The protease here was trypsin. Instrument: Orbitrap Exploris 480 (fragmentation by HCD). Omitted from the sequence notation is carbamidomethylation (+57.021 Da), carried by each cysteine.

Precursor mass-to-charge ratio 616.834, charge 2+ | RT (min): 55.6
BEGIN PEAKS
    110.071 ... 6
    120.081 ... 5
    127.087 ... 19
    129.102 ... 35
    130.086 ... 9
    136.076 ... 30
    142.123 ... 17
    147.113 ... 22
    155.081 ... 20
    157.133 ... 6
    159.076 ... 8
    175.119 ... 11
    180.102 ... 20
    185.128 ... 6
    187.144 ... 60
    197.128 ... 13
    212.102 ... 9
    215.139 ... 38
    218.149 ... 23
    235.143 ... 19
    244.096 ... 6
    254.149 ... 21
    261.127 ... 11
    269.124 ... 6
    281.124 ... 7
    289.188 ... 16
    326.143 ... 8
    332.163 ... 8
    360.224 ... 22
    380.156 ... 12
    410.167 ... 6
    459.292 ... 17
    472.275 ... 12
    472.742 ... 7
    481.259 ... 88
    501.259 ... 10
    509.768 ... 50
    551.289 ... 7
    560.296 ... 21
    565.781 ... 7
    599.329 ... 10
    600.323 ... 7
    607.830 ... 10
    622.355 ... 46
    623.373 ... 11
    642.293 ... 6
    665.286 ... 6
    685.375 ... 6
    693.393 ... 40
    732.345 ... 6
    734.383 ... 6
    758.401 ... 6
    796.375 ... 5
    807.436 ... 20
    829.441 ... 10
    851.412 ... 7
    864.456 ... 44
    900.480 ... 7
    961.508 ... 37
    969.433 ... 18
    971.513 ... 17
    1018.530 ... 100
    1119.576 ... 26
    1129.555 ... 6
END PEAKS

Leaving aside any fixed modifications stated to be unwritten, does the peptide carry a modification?
No modification to report.

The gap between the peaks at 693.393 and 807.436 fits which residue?
Gap 114.043: asparagine (N), residue mass 114.043.

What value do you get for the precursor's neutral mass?
With 1.00728 as the proton mass, (m/z − 1.00728) × 2 = 1231.653 Da.

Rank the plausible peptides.
1. ITGPGNAYVAAAK, high

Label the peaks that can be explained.
y11 = 1018.530, y10++ = 481.259, a2 = 187.144, y11++ = 509.768, y6 = 622.355, y9 = 864.456, y7 = 693.393, b2 = 215.139, y10 = 961.508, y1-H2O = 129.102, Y immonium = 136.076, y12 = 1119.576, y2 = 218.149, y4 = 360.224, y1 = 147.113, y12++ = 560.296, b3-H2O = 254.149, internal GP = 155.081, y8 = 807.436, internal GP-CO = 127.087, y5 = 459.292, y3 = 289.188, b2-H2O = 197.128, precursor-H2O++ = 607.830, y11-NH3++ = 501.259, y1-NH3 = 130.086, internal GPG = 212.102, internal GPGN = 326.143, internal TG = 159.076, y10-NH3++ = 472.742, y12-H2O++ = 551.289, internal PGN = 269.124

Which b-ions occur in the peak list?
b2.

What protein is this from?
Histidinol dehydrogenase (hisD, Q1MLP6, Rhizobium johnstonii), residues 209 to 221; it is shared, with other genes numbering 1.

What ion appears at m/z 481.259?
m/z 481.259 represents y10++, namely the last 10 residues (PGNAYVAAAK), charge 2+.